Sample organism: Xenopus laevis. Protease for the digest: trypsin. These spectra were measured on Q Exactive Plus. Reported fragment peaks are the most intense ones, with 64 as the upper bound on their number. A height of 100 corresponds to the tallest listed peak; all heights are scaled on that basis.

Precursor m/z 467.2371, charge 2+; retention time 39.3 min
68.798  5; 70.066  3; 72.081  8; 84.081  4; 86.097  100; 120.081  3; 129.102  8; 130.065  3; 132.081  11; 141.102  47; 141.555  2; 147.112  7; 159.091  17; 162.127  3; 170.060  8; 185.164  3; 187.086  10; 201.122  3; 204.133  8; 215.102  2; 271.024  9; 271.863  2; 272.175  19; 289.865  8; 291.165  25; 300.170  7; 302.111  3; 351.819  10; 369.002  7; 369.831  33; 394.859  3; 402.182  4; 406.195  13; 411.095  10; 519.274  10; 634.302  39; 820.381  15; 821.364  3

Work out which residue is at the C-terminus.
K, that is, lysine.

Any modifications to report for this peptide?
Modifications to report: none.

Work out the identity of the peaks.
147.112 = y1; 204.133 = y2; 291.165 = y3; 406.195 = y4; 519.274 = y5; 634.302 = y6; 820.381 = y7; 300.170 = b2; 129.102 = y1-H2O; 402.182 = y7-NH3 2+; 272.175 = a2; 302.111 = int WD; 84.081 = imm. K-NH3; 86.097 = imm. L/I; 159.091 = imm. W

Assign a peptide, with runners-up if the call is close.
{"LWDLDSGK": 0.99}

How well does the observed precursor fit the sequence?
From the calculated m/z, 467.2374, an error of -0.7 ppm follows.

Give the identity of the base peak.
You are looking at imm. L/I at m/z 86.097, which corresponds to the immonium ion of leucine or isoleucine.

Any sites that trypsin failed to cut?
No.